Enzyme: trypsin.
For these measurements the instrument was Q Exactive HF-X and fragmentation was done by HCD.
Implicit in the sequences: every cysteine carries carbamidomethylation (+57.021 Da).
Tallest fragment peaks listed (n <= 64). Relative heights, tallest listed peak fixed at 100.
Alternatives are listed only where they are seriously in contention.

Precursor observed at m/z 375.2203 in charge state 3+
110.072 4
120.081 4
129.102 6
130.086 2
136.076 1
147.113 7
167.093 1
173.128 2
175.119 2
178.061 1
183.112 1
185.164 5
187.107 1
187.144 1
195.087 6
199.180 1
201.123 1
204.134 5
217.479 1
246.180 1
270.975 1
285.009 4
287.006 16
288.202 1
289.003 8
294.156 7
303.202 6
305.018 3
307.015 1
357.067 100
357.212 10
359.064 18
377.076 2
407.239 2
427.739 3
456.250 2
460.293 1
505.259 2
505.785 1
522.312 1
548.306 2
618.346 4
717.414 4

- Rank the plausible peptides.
  LVGHVLSDVGK
Confidence in the match: almost certain
Other contenders: none

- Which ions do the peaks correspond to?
  147.113 y1, 303.202 y3, 129.102 y1-H2O, 204.134 y2, 185.164 a2, 717.414 y7, 618.346 y6, 110.072 imm. H, 427.739 y8++, 505.259 y5, 130.086 y1-NH3, 456.250 y9++, 407.239 b4, 505.785 y10++, 187.107 y2-NH3

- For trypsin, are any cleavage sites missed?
  Count: 0.

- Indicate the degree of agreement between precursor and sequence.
  We calculate m/z 375.2205, so the error is -0.6 ppm.

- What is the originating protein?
  Eukaryotic translation initiation factor 2 subunit gamma (A0A0F7SUW6), residues 350 to 360.